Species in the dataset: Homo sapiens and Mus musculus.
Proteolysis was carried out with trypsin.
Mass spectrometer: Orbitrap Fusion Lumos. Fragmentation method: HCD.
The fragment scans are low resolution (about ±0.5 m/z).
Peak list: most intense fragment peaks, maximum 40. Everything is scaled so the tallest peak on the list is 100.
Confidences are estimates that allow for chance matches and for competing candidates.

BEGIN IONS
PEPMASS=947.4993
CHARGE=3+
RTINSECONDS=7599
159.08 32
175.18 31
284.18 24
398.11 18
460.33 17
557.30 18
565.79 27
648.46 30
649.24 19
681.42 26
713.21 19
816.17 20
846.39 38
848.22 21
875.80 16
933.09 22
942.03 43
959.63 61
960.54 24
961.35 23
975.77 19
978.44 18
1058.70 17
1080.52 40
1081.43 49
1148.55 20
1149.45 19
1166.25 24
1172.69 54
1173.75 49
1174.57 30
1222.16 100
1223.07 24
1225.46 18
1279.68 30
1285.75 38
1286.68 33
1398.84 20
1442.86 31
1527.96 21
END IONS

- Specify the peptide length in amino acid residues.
  25 amino acid residues.

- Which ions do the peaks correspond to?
  175.18 (y1 +R), 460.33 (y4 +ALT), 846.39 (y7 +KEE), 959.63 (y8 +I), 1058.70 (y9 +V), 1172.69 (y10 +N), 1285.75 (y11 +I), 1398.84 (y12 +L), 1527.96 (y13 +E), 975.77 (y17++), 1080.52 (y19++ +PI), 1222.16 (y22++ +PDA), 284.18 (b2 +WP), 398.11 (b3 +N), 681.42 (b6 +PDA), 978.44 (b9 +PIS), 1148.55 (b11-H2O), 648.46 (b12-H2O++), 159.08 (W immonium), 1286.68 (y11 iso1)

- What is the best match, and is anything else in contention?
  WPNPDAPISSTFELINVIKEEALTR [0.99]

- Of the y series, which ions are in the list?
  y1, y4, y7, y8, y9, y10, y11, y12, y13, y17, y19 and y22.

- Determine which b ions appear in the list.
  b2, b3, b6 and b9.